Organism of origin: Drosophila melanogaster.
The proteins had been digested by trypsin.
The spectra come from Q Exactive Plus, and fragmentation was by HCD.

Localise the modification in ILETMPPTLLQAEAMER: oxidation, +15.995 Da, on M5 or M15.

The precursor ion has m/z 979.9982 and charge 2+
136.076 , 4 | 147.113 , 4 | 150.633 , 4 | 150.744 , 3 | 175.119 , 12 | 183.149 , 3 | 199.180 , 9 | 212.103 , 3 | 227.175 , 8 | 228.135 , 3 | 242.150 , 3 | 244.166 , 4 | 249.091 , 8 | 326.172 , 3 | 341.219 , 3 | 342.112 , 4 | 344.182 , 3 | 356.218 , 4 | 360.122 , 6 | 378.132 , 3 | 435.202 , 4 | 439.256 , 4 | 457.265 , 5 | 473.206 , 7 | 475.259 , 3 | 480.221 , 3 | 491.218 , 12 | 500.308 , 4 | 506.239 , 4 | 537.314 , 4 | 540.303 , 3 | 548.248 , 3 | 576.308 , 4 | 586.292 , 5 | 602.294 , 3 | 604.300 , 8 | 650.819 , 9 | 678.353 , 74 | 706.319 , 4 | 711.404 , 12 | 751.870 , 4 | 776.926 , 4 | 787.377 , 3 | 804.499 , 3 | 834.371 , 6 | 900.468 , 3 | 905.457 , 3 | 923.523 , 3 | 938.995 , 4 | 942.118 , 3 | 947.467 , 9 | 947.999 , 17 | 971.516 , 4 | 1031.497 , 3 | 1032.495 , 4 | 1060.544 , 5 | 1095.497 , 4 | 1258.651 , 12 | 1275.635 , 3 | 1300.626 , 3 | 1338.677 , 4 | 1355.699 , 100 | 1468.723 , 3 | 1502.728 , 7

The peptide is ILETM(+15.99)PPTLLQAEAMER, with the modification on M5. Fits M5, not M15: y_12^2+ at 678.353, y_11 at 1258.651 and y_12 at 1355.699.

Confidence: near certain, 99%
Peak assignments:
1355.699 → y_12
678.353 → y_12^2+
947.999 → parent-64^2+
175.119 → y_1
1258.651 → y_11
491.218 → internal-LETM(+15.99)
947.467 → y_8
199.180 → a_2
227.175 → b_2
249.091 → internal-TM(+15.99)
604.300 → b_5
1502.728 → y_13
834.371 → y_7
360.122 → internal-ETM(+15.99)-18
586.292 → b_5-18
457.265 → b_4
1060.544 → y_9
576.308 → a_5
706.319 → y_6
506.239 → y_4
439.256 → b_4-18
751.870 → y_13^2+
1338.677 → y_12-17
435.202 → y_3
356.218 → b_3
242.150 → internal-LQ
540.303 → b_5-64
344.182 → internal-LET
378.132 → internal-ETM(+15.99)
326.172 → internal-LET-18